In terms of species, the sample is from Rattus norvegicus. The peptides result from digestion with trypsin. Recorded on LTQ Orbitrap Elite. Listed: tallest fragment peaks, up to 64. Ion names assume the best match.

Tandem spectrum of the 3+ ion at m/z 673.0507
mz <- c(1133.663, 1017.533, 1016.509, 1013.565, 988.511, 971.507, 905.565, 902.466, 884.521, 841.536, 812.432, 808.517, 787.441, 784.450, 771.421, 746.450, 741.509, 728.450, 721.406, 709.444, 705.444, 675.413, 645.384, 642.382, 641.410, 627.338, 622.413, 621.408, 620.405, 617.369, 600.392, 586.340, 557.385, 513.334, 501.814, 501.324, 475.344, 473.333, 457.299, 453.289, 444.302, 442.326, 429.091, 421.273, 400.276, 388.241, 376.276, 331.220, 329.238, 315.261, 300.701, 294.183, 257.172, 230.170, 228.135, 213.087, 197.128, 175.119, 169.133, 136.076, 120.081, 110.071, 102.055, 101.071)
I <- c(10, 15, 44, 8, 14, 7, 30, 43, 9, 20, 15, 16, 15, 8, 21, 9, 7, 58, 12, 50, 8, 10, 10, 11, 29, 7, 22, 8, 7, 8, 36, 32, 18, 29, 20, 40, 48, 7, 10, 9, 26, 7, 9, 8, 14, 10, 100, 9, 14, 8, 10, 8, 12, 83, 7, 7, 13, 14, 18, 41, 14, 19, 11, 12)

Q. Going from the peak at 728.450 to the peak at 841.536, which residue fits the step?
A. Gap of 113.086 observed, consistent with residue mass 113.084 for leucine or isoleucine (L/I).

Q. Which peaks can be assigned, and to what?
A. imm Q 101.07, imm E 102.06, imm H 110.07, imm Y 136.08, intact tag 230.17, y2++ 257.17, y1 376.28, b2 388.24, a3 473.33, b3 501.32, y2 513.33, b4 600.39, y3 642.38, b5 728.45, y4 771.42, b12-H2O++ 812.43, b6 841.54

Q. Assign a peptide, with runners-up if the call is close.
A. [+229.1629]-SALVQIYELEEHK[+229.1629] [confident]

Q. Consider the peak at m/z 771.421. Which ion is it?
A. m/z 771.421: y4, the last 4 residues (EEHK), charge 1+.

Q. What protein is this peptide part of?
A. 5'-AMP-activated protein kinase subunit gamma-1 (Prkag1, P80385), residues 100 to 112.

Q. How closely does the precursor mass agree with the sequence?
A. The calculated m/z equals 673.0505; accordingly, the error equals +0.3 ppm.